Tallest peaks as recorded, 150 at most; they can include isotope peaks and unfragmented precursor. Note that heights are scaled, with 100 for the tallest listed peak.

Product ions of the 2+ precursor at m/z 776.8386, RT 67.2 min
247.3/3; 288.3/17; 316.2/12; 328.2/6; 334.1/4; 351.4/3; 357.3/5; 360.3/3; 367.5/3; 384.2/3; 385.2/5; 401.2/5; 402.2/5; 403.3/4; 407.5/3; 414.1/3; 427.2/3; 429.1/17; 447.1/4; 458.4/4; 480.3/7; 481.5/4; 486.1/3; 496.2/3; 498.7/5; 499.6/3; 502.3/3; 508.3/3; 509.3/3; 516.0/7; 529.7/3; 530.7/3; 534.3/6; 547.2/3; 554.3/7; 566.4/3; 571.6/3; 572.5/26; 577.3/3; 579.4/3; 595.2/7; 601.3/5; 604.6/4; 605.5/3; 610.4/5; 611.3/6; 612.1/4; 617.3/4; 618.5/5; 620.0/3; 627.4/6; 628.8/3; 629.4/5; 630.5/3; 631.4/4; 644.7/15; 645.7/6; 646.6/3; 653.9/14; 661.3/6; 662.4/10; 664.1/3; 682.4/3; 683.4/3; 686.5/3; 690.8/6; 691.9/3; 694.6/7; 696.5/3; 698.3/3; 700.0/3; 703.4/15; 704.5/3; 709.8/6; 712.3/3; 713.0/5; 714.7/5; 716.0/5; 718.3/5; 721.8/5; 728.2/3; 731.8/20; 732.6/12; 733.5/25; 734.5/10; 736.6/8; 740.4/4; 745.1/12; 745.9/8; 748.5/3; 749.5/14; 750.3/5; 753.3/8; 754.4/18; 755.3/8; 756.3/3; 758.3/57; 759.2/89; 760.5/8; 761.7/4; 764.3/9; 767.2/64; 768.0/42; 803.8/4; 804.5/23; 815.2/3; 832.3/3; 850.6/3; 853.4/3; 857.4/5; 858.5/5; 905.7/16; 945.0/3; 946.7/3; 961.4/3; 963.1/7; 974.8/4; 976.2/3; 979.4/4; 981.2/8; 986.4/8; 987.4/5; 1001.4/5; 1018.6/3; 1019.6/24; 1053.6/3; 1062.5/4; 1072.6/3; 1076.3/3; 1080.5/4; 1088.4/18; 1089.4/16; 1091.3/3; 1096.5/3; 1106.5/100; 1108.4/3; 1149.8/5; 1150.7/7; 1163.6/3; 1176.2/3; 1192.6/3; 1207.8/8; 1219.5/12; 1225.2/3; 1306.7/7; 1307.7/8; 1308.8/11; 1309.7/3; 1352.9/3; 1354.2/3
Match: DMSISNTTMDEFR(+6.02)
Chance of being right: 99%
Formula: C56[13C]6H99N17O25S2
Monoisotopic mass: 1551.6641 Da
Matched intensity: 25%
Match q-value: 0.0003
Neutral mass: 1551.663 Da
Residues the ladder does not order: D1-M2, E11-R13
Annotation: 247.3 b2, 316.2 b3-H2O, 429.1 b4-H2O, 534.3 b5, 572.5 y4, 631.4 b6-NH3, 653.9 y11++, 703.4 y5, 704.5 y5 13C, 749.5 b7, 750.3 b7 13C, 804.5 y6, 850.6 b8, 905.7 y7, 1019.6 y8, 1096.5 b10, 1106.5 y9, 1219.5 y10, 1306.7 y11

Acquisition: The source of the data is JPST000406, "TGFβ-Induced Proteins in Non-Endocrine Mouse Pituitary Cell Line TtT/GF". The biological material was derived from Mus musculus. Conditions of this sample: strain: TtT/GF; material: cultured cells; silac mix: vehicle (light) and SB431542 TGFβ receptor I inhibitor (heavy); fraction: fraction 1. Proteins were cut into peptides with trypsin. The mass spectrometer used for acquisition was LTQ Orbitrap. Fragment m/z values are accurate only to about 0.5.